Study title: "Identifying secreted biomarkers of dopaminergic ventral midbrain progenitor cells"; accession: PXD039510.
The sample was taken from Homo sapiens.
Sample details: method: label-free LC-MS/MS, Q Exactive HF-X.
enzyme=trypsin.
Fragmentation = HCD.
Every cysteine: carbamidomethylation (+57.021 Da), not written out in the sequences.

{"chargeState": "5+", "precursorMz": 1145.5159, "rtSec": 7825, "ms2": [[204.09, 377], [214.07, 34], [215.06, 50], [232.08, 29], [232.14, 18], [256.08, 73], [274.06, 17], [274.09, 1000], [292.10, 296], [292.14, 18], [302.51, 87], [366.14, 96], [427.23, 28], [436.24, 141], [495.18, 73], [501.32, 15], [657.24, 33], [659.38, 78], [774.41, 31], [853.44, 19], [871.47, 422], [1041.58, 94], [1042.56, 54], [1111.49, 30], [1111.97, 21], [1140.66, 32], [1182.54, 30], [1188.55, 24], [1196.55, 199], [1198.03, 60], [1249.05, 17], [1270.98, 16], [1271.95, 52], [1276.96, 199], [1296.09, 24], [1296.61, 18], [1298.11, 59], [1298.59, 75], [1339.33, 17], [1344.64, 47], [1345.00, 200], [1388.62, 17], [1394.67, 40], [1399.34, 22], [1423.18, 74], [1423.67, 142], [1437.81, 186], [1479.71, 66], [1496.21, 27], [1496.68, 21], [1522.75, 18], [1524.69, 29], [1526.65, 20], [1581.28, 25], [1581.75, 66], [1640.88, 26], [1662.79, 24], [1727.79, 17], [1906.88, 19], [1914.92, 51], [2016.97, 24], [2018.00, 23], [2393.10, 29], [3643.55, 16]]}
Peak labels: -
Hits: unidentified
Measured neutral mass: 5722.543 Da